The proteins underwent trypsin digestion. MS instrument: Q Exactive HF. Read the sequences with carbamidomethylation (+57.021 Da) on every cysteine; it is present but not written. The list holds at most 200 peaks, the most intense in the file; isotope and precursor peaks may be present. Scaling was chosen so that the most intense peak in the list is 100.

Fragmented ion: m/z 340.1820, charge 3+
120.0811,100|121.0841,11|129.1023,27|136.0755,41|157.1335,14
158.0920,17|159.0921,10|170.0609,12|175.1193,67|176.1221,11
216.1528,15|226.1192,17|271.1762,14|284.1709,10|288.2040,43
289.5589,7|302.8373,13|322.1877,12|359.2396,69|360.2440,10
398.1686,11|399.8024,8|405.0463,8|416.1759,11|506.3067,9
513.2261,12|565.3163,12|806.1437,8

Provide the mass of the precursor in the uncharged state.
The calculation (m/z − 1.00728) × 3 returns 1017.524 Da.

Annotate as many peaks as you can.
175.1193 = y1 | 288.2040 = y2 | 359.2396 = y3 | 506.3067 = y4 | 416.1759 = b4 | 513.2261 = b5 | 158.0920 = y1-NH3 | 271.1762 = y2-NH3 | 398.1686 = b4-H2O | 120.0811 = imm(F) | 121.0841 = imm(F)+i | 176.1221 = y1+i | 360.2440 = y3+i

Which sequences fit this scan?
GDKDPFALR 0.99

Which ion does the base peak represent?
The peak at m/z 120.0811 is the ion imm(F), which here means the immonium ion of phenylalanine.

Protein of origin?
Glycine--tRNA ligase beta subunit (glyS, B4EZ95, Proteus mirabilis), residues 473 to 481.